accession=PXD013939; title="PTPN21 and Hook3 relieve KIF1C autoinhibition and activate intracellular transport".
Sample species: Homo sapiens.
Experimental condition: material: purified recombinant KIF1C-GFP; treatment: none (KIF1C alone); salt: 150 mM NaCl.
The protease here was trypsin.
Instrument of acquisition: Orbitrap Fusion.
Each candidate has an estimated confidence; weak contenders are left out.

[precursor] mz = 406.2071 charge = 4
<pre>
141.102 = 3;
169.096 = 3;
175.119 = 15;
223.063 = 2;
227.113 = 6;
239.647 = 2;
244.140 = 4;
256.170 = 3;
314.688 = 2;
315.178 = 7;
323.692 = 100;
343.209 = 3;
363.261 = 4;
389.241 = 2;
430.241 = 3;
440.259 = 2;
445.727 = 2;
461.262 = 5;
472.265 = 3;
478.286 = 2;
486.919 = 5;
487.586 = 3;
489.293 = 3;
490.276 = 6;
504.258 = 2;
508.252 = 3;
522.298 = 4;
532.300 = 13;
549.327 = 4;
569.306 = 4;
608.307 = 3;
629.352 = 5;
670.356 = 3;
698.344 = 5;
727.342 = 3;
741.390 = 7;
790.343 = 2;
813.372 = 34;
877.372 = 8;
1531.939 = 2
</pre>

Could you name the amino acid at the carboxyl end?
R, arginine.

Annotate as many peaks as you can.
* 175.12 = y(1) +R
* 478.29 = y(3) +FR
* 239.65 = y(3)^2+
* 549.33 = y(4) +A
* 323.69 = y(5)^2+ +P
* 445.73 = y(7)^2+ +ED
* 508.25 = y(12)^3+
* 343.21 = b(3) +VSR
* 461.26 = y(3)-17
* 532.30 = y(4)-17
* 629.35 = y(5)-17
* 315.18 = y(5)-17^2+
* 169.10 = b(2)-18
* 244.14 = int SR
* 472.27 = int PAFR
* 504.26 = int SRLM[Oxidation]

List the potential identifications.
VSRLM[Oxidation]EEDPAFRR [99%]

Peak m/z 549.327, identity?
The peak at m/z 549.327 is assigned to y(4), which represents the last 4 residues (AFRR), charge 1+.

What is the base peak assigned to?
That peak, m/z 323.692, is y(5)^2+: the last 5 residues (PAFRR), charge 2+.